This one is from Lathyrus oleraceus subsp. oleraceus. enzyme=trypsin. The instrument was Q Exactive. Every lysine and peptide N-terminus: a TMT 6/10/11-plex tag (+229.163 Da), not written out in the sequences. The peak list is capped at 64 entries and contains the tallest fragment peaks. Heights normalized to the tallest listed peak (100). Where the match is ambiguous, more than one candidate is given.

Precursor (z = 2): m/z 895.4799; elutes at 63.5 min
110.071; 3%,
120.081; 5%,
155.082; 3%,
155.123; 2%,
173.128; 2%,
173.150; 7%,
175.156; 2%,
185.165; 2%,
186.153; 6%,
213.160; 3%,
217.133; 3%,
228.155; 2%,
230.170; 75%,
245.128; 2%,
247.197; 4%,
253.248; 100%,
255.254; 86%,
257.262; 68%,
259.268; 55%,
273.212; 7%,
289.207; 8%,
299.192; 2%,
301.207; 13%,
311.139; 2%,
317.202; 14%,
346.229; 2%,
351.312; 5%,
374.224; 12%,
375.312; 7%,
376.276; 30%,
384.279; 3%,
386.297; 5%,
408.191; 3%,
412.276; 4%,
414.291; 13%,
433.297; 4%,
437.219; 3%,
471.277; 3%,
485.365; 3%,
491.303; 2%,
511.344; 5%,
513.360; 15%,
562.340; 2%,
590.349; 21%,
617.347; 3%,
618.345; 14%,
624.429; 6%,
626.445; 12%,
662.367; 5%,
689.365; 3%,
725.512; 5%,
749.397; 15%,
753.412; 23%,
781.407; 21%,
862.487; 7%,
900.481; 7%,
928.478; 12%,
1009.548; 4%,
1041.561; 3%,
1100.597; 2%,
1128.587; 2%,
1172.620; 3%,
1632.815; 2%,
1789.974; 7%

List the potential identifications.
SGPFYFISGNDK (prob. 0.99)

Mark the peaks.
  376.276 y1
  491.303 y2
  662.367 y4
  749.397 y5
  862.487 y6
  1009.548 y7
  1172.620 y8
  317.202 b1
  374.224 b2
  471.277 b3
  618.345 b4
  781.407 b5
  928.478 b6
  1041.561 b7
  1128.587 b8
  289.207 a1
  346.229 a2
  590.349 a4
  753.412 a5
  900.481 a6
  1100.597 a8
  408.191 PFY internal
  120.081 immonium F
  230.170 intact tag

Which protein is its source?
Phytocyanin domain-containing protein (KIW84_044265, A0A9D4XKN2, Pisum sativum), residues 96 to 107.

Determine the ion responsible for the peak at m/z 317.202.
The peak at m/z 317.202 is assigned to b1, which represents the first residue (S), charge 1+.

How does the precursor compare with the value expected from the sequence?
Theoretical m/z = 895.4799, thus error = 0.0 ppm.